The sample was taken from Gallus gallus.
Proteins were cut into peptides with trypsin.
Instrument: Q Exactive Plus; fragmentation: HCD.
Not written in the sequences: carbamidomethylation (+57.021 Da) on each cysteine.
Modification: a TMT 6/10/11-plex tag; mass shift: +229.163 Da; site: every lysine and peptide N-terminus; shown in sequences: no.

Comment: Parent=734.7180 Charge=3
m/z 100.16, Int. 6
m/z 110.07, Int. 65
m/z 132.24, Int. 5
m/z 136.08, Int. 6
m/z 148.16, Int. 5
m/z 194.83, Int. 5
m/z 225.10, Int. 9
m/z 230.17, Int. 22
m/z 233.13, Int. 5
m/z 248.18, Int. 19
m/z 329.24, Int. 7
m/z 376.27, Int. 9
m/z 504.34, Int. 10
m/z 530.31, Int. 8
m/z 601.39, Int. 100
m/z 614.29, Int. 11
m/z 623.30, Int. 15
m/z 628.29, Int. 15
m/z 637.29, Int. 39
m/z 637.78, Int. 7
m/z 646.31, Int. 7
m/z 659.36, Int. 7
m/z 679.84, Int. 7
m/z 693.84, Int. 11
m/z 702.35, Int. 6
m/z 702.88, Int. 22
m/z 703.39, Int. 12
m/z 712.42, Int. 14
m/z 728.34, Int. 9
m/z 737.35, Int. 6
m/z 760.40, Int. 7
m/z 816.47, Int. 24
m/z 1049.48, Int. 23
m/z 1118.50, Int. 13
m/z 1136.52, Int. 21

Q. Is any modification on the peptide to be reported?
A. Yes. Present: deamidation on N8.

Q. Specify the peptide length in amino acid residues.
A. It has 17 residues.

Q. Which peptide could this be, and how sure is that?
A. NSVETSSN(+0.98)SHLSQPGAK
Est. probability: 95%
Close rivals: none found

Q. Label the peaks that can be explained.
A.
mz,ion
110.07,imm H
225.10,SH internal
230.17,intact tag
376.27,y1
504.34,y3
530.31,b3
601.39,y4
628.29,b10-H2O^2+
637.29,b10^2+
659.36,b4
693.84,b11^2+
712.42,y5-NH3
728.34,b12-H2O^2+
737.35,b12^2+
760.40,b5
816.47,y6
1049.48,b8
1118.50,b9-H2O
1136.52,b9

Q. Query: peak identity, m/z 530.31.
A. The signal at m/z 530.31 is annotated b3: the first 3 residues (NSV), charge 1+.

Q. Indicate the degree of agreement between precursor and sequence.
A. Expected m/z 734.7183; deviation -0.4 ppm.

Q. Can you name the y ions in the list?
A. y1, y3, y4 and y6.

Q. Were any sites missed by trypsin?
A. No.